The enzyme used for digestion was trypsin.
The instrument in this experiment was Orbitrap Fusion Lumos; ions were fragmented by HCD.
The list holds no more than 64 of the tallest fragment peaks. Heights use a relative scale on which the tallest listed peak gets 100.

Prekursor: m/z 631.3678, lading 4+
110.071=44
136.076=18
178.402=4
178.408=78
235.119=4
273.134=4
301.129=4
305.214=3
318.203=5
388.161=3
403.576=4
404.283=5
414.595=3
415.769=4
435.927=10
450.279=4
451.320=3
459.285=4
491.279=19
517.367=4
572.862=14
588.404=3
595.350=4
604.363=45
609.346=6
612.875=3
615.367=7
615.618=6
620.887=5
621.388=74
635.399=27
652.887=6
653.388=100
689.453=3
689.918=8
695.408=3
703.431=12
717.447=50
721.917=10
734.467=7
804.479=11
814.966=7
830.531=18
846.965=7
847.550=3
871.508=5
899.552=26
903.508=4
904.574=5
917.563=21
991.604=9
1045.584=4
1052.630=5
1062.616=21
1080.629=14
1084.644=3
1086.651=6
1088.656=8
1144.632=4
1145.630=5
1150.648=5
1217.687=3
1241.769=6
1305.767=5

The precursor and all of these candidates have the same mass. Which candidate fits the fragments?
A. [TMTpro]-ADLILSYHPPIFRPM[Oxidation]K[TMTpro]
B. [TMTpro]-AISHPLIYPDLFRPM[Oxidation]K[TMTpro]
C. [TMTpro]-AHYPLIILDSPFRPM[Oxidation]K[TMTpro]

A, [TMTpro]-ADLILSYHPPIFRPM[Oxidation]K[TMTpro].

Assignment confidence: 99%
Assignments: Imm-H (110.071), Imm-Y (136.076), int. HP (235.119), int. YH-28 (273.134), int. YH (301.129), intact tag (305.214), int. SYH (388.161), y_7^3 (403.576), y_8^3 (435.927), y_1 (451.320), b_2 (491.279), b_3 (604.363), b_8^2 (609.346), p-64^4 (615.367), p-64^4+i (615.618), y_8-64^2 (621.388), y_8^2 (653.388), a_4 (689.453), y_9-64^2 (689.918), y_3 (695.408), b_4 (717.447), y_9^2 (721.917), y_11-64^2 (814.966), b_5 (830.531), y_11^2 (846.965), y_12-64^2 (871.508), b_6-18 (899.552), y_12^2 (903.508), b_6 (917.563), a_7 (1052.630), b_7-18 (1062.616), b_7 (1080.629), b_8 (1217.687), y_8-64 (1241.769), y_8 (1305.767)